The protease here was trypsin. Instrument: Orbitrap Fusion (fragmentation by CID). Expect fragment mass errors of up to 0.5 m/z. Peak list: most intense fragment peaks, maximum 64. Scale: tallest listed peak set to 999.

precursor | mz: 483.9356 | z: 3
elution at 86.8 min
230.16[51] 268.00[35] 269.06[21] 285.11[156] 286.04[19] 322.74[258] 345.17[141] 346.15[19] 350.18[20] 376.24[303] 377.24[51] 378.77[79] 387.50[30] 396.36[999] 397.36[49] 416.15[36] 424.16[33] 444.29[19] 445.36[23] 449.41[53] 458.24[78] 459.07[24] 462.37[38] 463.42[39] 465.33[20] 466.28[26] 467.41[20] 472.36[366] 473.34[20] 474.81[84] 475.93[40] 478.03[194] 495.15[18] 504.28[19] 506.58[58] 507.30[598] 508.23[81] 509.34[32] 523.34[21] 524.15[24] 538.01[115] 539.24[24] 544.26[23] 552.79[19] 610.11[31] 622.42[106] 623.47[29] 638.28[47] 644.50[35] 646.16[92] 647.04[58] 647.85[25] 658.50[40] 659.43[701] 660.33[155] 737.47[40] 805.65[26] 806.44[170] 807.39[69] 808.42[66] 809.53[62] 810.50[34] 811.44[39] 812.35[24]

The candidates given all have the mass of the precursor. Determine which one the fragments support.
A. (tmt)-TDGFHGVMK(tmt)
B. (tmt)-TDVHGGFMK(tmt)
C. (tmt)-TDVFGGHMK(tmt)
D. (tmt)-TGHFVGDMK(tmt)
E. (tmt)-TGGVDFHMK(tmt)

E, i.e. (tmt)-TGGVDFHMK(tmt).

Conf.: 0.98
Peak annotations: y1 +K(tmt) (376.24); y2 +M (507.30); y3 +H (644.50); y3 2+ (322.74); y4 2+ +F (396.36); b4 (544.26); b5 +D (659.43); b6 +F (806.44); b7 2+ +H (472.36); b8 2+ +M (538.01); precursor-H2O 3+ (478.03); y1 isotope (377.24); y2 isotope (508.23); b5 isotope (660.33); b6 isotope (807.39)